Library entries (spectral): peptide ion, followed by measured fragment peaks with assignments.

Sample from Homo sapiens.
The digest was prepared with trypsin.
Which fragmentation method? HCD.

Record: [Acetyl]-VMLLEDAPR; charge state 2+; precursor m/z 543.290
114.093	27	a1
120.082	241	?
153.376	21	?
159.078	20	int. DA-CO
169.134	58	?
187.072	43	int. DA
197.130	37	?
200.061	26	?
215.140	63	?
216.195	32	?
217.138	234	?
241.998	35	?
244.166	64	?
245.133	145	a2
255.146	127	y2-NH3
272.173	123	y2
273.128	637	b2
284.010	47	?
343.211	340	y3
358.216	48	a3
386.215	250	b3
394.894	36	?
408.046	29	?
411.917	28	?
411.988	31	?
416.673	32	?
454.977	37	?
458.238	187	y4
462.393	32	?
464.959	628	?
465.952	96	?
468.974	48	?
473.962	169	?
478.972	56	?
493.777	35	?
587.281	758	y5
591.839	245	?
648.852	34	?
649.355	36	?
695.398	46	?
700.366	999	y6
738.429	42	?
813.450	395	y7
844.927	40	?
944.488	164	y8
986.558	54	?
987.547	42	?
Reliability: firm

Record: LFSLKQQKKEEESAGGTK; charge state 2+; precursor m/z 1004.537
123.131	54	?
127.861	49	?
129.102	183	y1-H2O
146.554	62	?
233.164	75	a2
261.160	79	b2
305.180	89	y3
330.183	114	b3-H2O
348.191	131	b3
362.203	460	y4
443.263	162	b4-H2O
445.751	89	?
488.169	100	?
520.274	199	y6
717.430	159	b6
769.789	106	?
774.399	168	y14++
830.951	202	y15++
874.467	345	y16++
907.405	186	y9
931.481	182	b17++
931.989	369	b17++ 13C
940.490	169	?
947.995	156	y17++
986.531	166	?
990.044	140	?
995.539	999	precursor-H2O++
997.013	155	?
1035.494	397	y10
1101.667	115	b9
1163.590	327	y11
1291.631	178	y12
1402.695	341	y13-NH3
1419.701	456	y13
1488.806	199	b12
1870.052	126	?
Reliability: firm